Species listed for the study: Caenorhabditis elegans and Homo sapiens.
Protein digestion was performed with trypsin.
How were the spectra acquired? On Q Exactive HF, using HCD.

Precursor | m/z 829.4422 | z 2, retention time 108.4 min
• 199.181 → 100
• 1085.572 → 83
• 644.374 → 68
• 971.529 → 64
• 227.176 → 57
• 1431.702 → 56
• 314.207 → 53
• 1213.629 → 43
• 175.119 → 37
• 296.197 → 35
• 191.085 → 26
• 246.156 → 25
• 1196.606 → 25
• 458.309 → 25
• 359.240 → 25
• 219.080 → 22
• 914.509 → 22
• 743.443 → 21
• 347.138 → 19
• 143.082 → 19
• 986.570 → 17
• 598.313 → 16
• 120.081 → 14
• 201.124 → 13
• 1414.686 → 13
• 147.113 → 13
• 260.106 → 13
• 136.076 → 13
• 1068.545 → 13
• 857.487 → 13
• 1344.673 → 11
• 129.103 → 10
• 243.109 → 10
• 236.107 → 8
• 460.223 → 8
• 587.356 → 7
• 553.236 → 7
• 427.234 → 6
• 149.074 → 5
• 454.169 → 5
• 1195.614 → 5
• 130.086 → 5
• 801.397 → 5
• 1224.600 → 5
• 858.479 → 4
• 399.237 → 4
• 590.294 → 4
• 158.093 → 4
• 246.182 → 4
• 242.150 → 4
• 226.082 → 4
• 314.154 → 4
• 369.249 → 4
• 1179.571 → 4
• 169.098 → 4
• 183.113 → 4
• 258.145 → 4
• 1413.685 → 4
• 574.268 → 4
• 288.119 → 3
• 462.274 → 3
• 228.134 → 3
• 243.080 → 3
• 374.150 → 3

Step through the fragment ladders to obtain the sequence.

A neutral mass of 1656.870 Da follows from the precursor at m/z 829.4422 with charge 2+.

y-ion series, C-terminus onward, starting at 19.018 (water plus a proton):
y1 175.119: +156.101 = R
y2 246.156: +71.037 = A
y3 359.240: +113.084 = L/I
y4 458.309: +99.069 = V
y5 587.356: +129.047 = E
y6 644.374: +57.018 = G
y7 743.443: +99.069 = V
y8 857.487: +114.044 = N
y9 914.509: +57.022 = G
y10 971.529: +57.020 = G
y11 1085.572: +114.043 = N
y12 1213.629: +128.057 = Q
y13 1344.673: +131.044 = M
y14 1431.702: +87.029 = S
From: last y ion; to: whole peptide (MH+); difference: 226.18 = tentatively L/I + L/I

From a start of one proton (1.007), the b ions read from the N-terminal end:
b2 227.176: +226.169 = tentatively L/I + L/I
b3 314.207: +87.031 = S
b ion 801.397: +487.190 = residues left unassigned

These singly charged ions give only part of the sequence: [gap 226.169]SMQNGGNVGEVLAR. Read L as L or I.

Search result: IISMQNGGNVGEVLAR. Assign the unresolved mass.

226.169 Da is II, whose residues add up to 226.168.
Its calculated mass is 1656.862 Da, and the precursor gives 1656.870.

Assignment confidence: very strong
Peak identities:
| m/z | ion |
|---|---|
| 199.181 | a2 |
| 1085.572 | y11 |
| 644.374 | y6 |
| 971.529 | y10 |
| 227.176 | b2 |
| 1431.702 | y14 |
| 314.207 | b3 |
| 1213.629 | y12 |
| 175.119 | y1 |
| 296.197 | b3-H2O |
| 191.085 | internal SM-CO |
| 246.156 | y2 |
| 1196.606 | y12-NH3 |
| 458.309 | y4 |
| 359.240 | y3 |
| 219.080 | internal SM |
| 914.509 | y9 |
| 743.443 | y7 |
| 347.138 | internal SMQ |
| 598.313 | y12-H2O^2 |
| 201.124 | internal IS |
| 1414.686 | y14-NH3 |
| 260.106 | internal MQ |
| 1068.545 | y11-NH3 |
| 857.487 | y8 |
| 1344.673 | y13 |
| 243.109 | internal QN |
| 460.223 | internal ISMQ |
| 587.356 | y5 |
| 427.234 | b4-H2O |
| 1195.614 | y12-H2O |
| 801.397 | b8 |
| 158.093 | y1-NH3 |
| 183.113 | internal IS-H2O |
| 1413.685 | y14-H2O |
| 374.150 | internal MQN |